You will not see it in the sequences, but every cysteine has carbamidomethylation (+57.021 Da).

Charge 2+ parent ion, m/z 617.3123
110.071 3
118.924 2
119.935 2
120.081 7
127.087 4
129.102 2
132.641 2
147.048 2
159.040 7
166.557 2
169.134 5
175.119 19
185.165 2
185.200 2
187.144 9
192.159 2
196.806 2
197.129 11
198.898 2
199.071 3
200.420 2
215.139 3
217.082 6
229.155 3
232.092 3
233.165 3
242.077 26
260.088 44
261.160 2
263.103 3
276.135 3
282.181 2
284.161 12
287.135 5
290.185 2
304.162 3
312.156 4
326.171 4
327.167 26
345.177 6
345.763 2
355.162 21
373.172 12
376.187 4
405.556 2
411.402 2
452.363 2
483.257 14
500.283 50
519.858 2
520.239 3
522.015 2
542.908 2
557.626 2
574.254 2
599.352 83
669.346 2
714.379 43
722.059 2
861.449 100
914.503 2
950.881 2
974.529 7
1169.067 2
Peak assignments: immonium F (120.081), b1+ (159.040), internal VP-CO (169.134), y1+ (175.119), internal TI-CO (187.144), internal VP (197.129), internal TI (215.139), a2+ (232.092), internal IF-CO (233.165), b2-H2O+ (242.077), b2+ (260.088), internal IF (261.160), internal FD (263.103), y2-NH3+ (287.135), y2+ (304.162), internal DVP (312.156), internal PVE (326.171), a3+ (345.177), b3-H2O+ (355.162), b3+ (373.172), internal IFD (376.187), y4-NH3+ (483.257), y4+ (500.283), b4+ (520.239), y5+ (599.352), y6+ (714.379), y7+ (861.449), y8+ (974.529)
Sequence: (+43.01)-DTIFDVPVER
Estimated probability: 0.99
Formula: C54H84N14O19 | Precursor error: +5.1 ppm | Intensity explained: 82% | Stretches of unproven order: P7-V8

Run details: Taxonomy: Homo sapiens. Sample details: clinical group: histologically normal; time: adult; material: kidney; extract: basic reversed-phase peptide fractionation; method: basic reversed-phase fractionation, LTQ Orbitrap Velos; fraction: 02. The sample was digested using trypsin. Fragmentation = HCD.